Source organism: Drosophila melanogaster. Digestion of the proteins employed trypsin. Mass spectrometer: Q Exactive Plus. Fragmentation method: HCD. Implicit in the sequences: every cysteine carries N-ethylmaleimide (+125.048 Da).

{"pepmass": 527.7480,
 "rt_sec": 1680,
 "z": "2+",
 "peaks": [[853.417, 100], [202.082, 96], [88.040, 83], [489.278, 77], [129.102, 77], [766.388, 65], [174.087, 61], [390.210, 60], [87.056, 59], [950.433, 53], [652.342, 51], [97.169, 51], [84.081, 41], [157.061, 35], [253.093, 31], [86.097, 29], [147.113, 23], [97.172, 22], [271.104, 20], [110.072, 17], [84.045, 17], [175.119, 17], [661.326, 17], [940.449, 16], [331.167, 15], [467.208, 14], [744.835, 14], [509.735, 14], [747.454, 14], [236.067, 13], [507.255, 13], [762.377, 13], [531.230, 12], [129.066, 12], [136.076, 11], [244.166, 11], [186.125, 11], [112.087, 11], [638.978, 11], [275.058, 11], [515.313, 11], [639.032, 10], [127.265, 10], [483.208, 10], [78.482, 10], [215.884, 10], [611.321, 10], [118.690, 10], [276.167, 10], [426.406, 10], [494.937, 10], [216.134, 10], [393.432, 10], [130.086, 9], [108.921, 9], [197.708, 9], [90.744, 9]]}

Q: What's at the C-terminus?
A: Arginine [R].

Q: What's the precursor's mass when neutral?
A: First m/z − 1.00728, then × 2: 1053.481 Da.

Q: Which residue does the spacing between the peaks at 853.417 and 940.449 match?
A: The observed gap, 87.032, agrees with the residue mass of serine (S), 87.032.

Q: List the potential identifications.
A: {"NSSNYVNTR": "99%"}

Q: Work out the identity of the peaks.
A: {"a1": 87.056, "imm(R-NH3)": 112.087, "imm(Y)": 136.076, "a2": 174.087, "y1": 175.119, "b2": 202.082, "b3-H2O": 271.104, "y2": 276.167, "y3": 390.210, "y4": 489.278, "y5": 652.342, "y6": 766.388, "y7": 853.417, "y8": 940.449}

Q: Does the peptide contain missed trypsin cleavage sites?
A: No.

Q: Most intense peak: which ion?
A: At m/z 853.417: y7, corresponding to the last 7 residues (SNYVNTR), charge 1+.

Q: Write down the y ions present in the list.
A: y1, y2, y3, y4, y5, y6, y7 and y8.